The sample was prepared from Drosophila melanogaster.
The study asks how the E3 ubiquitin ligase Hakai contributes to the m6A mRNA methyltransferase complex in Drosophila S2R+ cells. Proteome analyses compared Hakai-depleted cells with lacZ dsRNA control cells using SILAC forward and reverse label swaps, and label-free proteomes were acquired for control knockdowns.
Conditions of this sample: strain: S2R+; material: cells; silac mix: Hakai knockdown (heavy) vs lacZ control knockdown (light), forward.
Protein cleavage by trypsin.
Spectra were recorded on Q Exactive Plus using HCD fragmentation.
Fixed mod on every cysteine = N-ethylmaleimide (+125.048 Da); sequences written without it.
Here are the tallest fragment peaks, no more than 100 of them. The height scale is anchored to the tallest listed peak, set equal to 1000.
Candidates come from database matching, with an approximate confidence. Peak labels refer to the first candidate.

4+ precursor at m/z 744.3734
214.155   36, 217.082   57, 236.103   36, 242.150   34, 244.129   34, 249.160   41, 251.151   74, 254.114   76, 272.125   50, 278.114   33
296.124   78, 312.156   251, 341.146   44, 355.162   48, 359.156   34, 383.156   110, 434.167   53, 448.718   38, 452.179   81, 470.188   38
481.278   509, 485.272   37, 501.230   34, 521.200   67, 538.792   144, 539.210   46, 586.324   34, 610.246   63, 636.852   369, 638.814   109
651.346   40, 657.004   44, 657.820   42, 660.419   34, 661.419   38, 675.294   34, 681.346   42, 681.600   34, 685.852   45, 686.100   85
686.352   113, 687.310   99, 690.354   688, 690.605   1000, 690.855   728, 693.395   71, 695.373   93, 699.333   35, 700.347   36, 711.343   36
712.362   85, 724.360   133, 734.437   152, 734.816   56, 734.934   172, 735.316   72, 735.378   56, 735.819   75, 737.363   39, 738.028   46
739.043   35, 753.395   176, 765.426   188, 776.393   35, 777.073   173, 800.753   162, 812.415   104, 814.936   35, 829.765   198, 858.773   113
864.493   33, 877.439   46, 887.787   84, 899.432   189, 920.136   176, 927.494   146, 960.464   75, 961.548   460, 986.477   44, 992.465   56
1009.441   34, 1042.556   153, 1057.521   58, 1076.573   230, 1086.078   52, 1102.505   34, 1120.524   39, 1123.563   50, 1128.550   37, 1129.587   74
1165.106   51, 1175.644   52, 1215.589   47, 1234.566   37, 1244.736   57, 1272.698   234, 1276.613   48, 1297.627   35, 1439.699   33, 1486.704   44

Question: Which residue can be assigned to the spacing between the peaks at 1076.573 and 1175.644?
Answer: The residue matching the gap of 99.071 is valine (V), residue mass 99.068.

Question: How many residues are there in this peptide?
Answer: It contains 28 residues.

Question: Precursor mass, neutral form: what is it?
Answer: 2973.464 Da, the result of (m/z minus 1.00728) times 4.

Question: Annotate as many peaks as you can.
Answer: y6 at 765.426, y7 at 864.493, y8 at 961.548, y8^2 at 481.278, y9 at 1076.573, y9^2 at 538.792, y10 at 1175.644, y11 at 1272.698, y11^2 at 636.852, y12^2 at 693.395, y14^2 at 814.936, y15^3 at 586.324, y18^2 at 1042.556, y18^3 at 695.373, y19^2 at 1086.078, y20^2 at 1129.587, y20^3 at 753.395, y21^2 at 1165.106, y21^3 at 777.073, y22^3 at 800.753, y23^3 at 829.765, y24^3 at 858.773, y25^3 at 887.787, y26^3 at 920.136, y26^4 at 690.354, b2 at 217.082, b3-H2O at 296.124, b4-H2O at 383.156, b5-H2O at 470.188, int(SPS-H2O) at 254.114, int(SPS) at 272.125, int(PVD) at 312.156, int(SPSS) at 359.156, int(KQDL) at 485.272, int(EKQD) at 501.230, int(PTEKQD) at 699.333, y26^4 13C at 690.605, y26^4 13C2 at 690.855

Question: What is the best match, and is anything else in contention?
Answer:
  ESPSSSAASSPTEKQDLPVDPVAQQYKK | 99%